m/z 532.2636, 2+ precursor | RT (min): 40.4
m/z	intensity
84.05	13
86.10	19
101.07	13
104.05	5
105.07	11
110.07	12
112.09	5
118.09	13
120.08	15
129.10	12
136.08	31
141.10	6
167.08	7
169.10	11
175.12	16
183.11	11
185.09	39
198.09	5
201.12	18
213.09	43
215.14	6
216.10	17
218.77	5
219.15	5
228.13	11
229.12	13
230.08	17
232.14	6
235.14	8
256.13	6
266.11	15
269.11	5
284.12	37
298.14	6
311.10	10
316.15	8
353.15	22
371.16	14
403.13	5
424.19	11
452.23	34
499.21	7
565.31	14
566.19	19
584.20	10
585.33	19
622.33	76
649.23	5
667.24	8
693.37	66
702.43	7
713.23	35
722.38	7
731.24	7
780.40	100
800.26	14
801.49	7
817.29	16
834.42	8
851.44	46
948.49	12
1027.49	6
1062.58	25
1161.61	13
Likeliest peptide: DPASAGIGYGR
Confidence: 99%
PTMs: none | Theoretical neutral mass: 1062.5094 Da | Error: +3.0 ppm | Bonds covered: 9 of 10 | Organism: Homo sapiens | Precursor neutral mass: 1062.513 Da | Residues whose order the peaks leave open: G8-Y9
Peak labels: 86.10: L/I immonium | 112.09: R-NH3 immonium | 136.08: Y immonium | 141.10: internal-PA-CO | 169.10: internal-PA | 175.12: y1 | 185.09: a2 | 198.09: internal-SAG-H2O | 213.09: b2 | 216.10: internal-SAG | 228.13: internal-GIG | 232.14: y2 | 256.13: a3 | 266.11: b3-H2O | 284.12: b3 | 353.15: b4-H2O | 371.16: b4 | 424.19: b5-H2O | 452.23: y4 | 499.21: b6 | 565.31: y5 | 622.33: y6 | 693.37: y7 | 780.40: y8 | 851.44: y9 | 948.49: y10

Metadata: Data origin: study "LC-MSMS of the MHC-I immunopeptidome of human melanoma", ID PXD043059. This sample is of Homo sapiens origin. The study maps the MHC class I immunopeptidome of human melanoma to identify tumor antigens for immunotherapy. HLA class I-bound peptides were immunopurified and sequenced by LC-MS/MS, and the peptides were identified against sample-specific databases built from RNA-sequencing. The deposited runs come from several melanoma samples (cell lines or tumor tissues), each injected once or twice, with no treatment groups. Conditions of this sample: extract: MHC class I immunoprecipitated peptides. The peptides were measured without protease digestion. MS/MS acquired on orbitrap.